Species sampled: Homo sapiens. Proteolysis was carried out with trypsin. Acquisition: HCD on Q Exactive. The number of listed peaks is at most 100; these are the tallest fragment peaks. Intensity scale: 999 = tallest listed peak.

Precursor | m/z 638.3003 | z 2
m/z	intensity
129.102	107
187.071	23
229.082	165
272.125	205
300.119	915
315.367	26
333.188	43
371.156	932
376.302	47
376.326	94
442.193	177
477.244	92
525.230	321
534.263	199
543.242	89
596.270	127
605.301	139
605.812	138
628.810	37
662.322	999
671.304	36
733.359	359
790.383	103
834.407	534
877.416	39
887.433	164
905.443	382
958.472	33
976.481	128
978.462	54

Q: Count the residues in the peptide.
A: The peptide is 15 residues long.

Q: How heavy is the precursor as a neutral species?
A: In daltons, 1274.586, from (m/z − 1.00728) × 2.

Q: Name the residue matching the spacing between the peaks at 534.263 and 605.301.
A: The gap amounts to 71.038; the matching residue is alanine (A) at residue mass 71.037.

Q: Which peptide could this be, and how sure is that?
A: (ac)-ADAAATAGAGGSGTR
Match confidence: secure

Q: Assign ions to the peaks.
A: 187.071 [internal DA] | 229.082 [b2] | 272.125 [a3] | 300.119 [b3] | 333.188 [y3] | 371.156 [b4] | 442.193 [b5] | 477.244 [y5] | 525.230 [b6-H2O] | 534.263 [y6] | 543.242 [b6] | 596.270 [b7-H2O] | 605.301 [y7] | 662.322 [y8] | 671.304 [b8] | 733.359 [y9] | 834.407 [y10] | 887.433 [y11-H2O] | 905.443 [y11] | 958.472 [y12-H2O] | 976.481 [y12]

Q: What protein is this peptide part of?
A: Transcription initiation factor TFIID subunit 8 (TAF8, Q7Z7C8), residues 2 to 16.